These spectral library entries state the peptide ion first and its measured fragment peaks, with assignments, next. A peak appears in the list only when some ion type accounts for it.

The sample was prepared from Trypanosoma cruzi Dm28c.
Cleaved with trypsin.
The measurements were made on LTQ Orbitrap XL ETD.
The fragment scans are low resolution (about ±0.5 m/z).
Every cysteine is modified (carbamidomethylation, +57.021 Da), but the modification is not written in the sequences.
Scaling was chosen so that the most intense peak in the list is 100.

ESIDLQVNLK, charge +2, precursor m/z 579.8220
(260.2; 9.4) [y2]
(312.1; 13.4) [b3-H2O]
(374.2; 32.4) [y3]
(427.1; 73.5) [b4-H2O]
(428.2; 11.2) [b4-H2O isotope]
(473.3; 69.4) [y4]
(474.3; 14.4) [y4 isotope]
(540.3; 46.5) [b5-H2O]
(584.3; 9.8) [y5-NH3]
(601.3; 100.0) [y5]
(602.3; 24.9) [y5 isotope]
(668.3; 13.9) [b6-H2O]
(686.4; 12.1) [b6]
(714.4; 32.5) [y6]
(767.3; 20.7) [b7-H2O]
(829.4; 61.8) [y7]
(830.4; 15.5) [y7 isotope]
(942.5; 8.8) [y8]
(994.5; 10.8) [b9-H2O]
(1012.5; 9.8) [b9]
Probability correct: 99%

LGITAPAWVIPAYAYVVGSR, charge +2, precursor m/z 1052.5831
(438.3; 3.6) [b5-H2O]
(456.3; 4.6) [b5]
(624.4; 4.3) [b7]
(680.4; 7.7) [y6]
(751.4; 5.0) [y7]
(792.5; 3.4) [b8-H2O]
(810.4; 3.8) [b8]
(825.1; 10.5) [y15++]
(860.6; 4.6) [y16++]
(891.5; 16.3) [b9-H2O]
(892.5; 8.9) [b9-H2O isotope]
(909.5; 7.3) [b9]
(914.5; 3.4) [y8]
(985.5; 4.0) [y9]
(987.1; 3.1) [y19-H2O++]
(1004.5; 10.1) [b10-H2O]
(1022.6; 8.1) [b10]
(1023.7; 6.2) [b10 isotope]
(1082.6; 100.0) [y10]
(1083.5; 69.9) [y10 isotope]
(1195.6; 48.2) [y11]
(1196.6; 28.5) [y11 isotope]
(1294.7; 30.6) [y12]
(1295.7; 28.0) [y12 isotope]
(1480.8; 9.7) [y13]
(1648.8; 53.9) [y15]
(1649.8; 53.5) [y15 isotope]
Probability correct: 99%

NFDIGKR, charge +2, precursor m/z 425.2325
(175.1; 19.8) [y1]
(234.1; 42.0) [a2]
(245.0; 9.7) [b2-NH3]
(262.1; 20.6) [b2]
(303.2; 9.4) [y2]
(342.2; 8.8) [y3-H2O]
(359.2; 14.7) [b3-H2O or y6-H2O++]
(360.2; 59.7) [y3]
(361.2; 12.2) [y3 isotope]
(368.3; 54.0) [y6++]
(377.1; 28.1) [b3]
(473.3; 62.3) [y4]
(474.3; 12.8) [y4 isotope]
(570.3; 6.9) [y5-H2O]
(571.3; 7.7) [y5-NH3]
(588.3; 100.0) [y5]
(589.3; 31.3) [y5 isotope]
(675.3; 10.1) [b6]
Probability correct: 99%

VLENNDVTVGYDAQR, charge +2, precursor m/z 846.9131
(374.2; 6.9) [y3]
(489.2; 14.3) [y4]
(490.3; 3.2) [y4 isotope]
(652.3; 10.0) [y5]
(653.3; 5.1) [y5 isotope]
(668.2; 5.6) [b6-NH3]
(685.3; 5.4) [b6]
(709.3; 100.0) [y6]
(710.3; 36.4) [y6 isotope]
(767.3; 10.8) [b7-NH3]
(768.4; 4.6) [b7-NH3 isotope]
(784.3; 7.6) [b7]
(785.4; 4.2) [b7 isotope]
(797.6; 8.1) [y14++]
(808.3; 25.2) [y7]
(809.3; 11.1) [y7 isotope]
(909.4; 57.5) [y8]
(910.4; 28.1) [y8 isotope]
(966.4; 9.7) [b9-H2O]
(967.4; 13.1) [b9-NH3]
(968.4; 7.1) [b9-NH3 isotope]
(984.5; 8.5) [b9]
(985.6; 5.9) [b9 isotope]
(1008.4; 17.0) [y9]
(1009.5; 9.0) [y9 isotope]
(1123.5; 7.8) [y10]
(1124.5; 4.1) [y10 isotope]
(1237.5; 3.7) [y11]
(1351.6; 4.2) [y12]
Probability correct: 99%